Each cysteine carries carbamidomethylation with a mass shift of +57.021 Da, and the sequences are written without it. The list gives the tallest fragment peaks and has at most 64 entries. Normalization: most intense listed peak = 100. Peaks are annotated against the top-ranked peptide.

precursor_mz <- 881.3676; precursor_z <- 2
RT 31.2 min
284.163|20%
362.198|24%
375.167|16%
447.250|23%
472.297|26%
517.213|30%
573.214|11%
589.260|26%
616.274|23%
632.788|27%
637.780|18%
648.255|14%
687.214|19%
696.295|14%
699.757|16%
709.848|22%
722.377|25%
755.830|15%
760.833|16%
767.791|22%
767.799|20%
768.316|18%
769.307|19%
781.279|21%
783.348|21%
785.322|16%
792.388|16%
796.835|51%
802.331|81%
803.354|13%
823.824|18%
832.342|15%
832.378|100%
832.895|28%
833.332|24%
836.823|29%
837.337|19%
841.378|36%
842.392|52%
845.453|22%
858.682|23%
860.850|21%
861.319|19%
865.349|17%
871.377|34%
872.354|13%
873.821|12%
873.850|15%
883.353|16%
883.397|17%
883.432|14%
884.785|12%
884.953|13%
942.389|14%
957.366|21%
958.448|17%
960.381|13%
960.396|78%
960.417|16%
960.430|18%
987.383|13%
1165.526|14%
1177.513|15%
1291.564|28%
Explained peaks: 517.213 [y3 +Y[Phospho]VR]; 648.255 [y4 +M]; 802.331 [y6 +PG]; 1291.564 [y10]; 767.799 [y11++ +Y[Phospho]]; 960.396 [b7]; 942.389 [b7-H2O]; 832.378 [prec-H3PO4++]; 872.354 [prec-H2O++]
Proposed sequence: VQY[Phospho]EGFRPGMY[Phospho]VR
Posterior probability: 99%
Mods: phosphorylation on Y3 and phosphorylation on Y11; Calculated mass: 1760.7147 Da; Error: +3.4 ppm; Intensity explained: 25%; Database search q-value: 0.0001; Measured neutral mass: 1760.721 Da; Stretches of unproven order: V1-Q2, E4-R7, P8-G9, Y11-R13

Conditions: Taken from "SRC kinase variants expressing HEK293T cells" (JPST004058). The biological material was derived from Homo sapiens. Sample details: strain: HEK293T; material: cell lysate; extract: TiO2 phosphopeptide enrichment. Digest: trypsin.